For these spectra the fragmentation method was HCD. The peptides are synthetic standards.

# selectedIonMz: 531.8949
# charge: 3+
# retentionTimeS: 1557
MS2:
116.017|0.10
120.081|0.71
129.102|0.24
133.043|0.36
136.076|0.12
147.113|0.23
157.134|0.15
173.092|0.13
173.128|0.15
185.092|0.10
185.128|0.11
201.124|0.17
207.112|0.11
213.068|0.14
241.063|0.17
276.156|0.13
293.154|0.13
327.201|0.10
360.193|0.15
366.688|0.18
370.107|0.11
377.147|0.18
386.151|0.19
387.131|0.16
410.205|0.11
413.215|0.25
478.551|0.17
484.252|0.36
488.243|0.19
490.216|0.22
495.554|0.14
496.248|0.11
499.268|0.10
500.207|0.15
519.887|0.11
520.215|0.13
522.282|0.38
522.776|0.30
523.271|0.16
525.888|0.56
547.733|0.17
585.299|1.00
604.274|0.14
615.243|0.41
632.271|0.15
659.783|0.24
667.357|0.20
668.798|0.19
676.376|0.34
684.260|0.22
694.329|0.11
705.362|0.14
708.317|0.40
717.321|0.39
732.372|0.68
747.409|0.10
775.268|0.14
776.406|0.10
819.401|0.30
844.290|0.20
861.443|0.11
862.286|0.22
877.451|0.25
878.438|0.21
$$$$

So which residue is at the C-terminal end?
The residue is lysine (K).

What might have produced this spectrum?
C(cam)PELDC(cam)SFTAHEK (firm, 99%)

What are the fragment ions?
y1 = 147.11, y2 = 276.16, y3 = 413.22, y3 2+ = 207.11, y4 = 484.25, y5 = 585.30, y5 2+ = 293.15, y6 = 732.37, y6 2+ = 366.69, y7 = 819.40, y7 2+ = 410.21, y8 2+ = 490.22, y9 2+ = 547.73, y10 2+ = 604.27, y11 2+ = 668.80, y12 2+ = 717.32, y12 3+ = 478.55, b3 = 387.13, b5 = 615.24, b6 = 775.27, y1-H2O = 129.10, y11-H2O 2+ = 659.78, y12-H2O 2+ = 708.32, b7-H2O = 844.29, a1 = 133.04, parent-H2O 3+ = 525.89, int TA = 173.09, immonium F = 120.08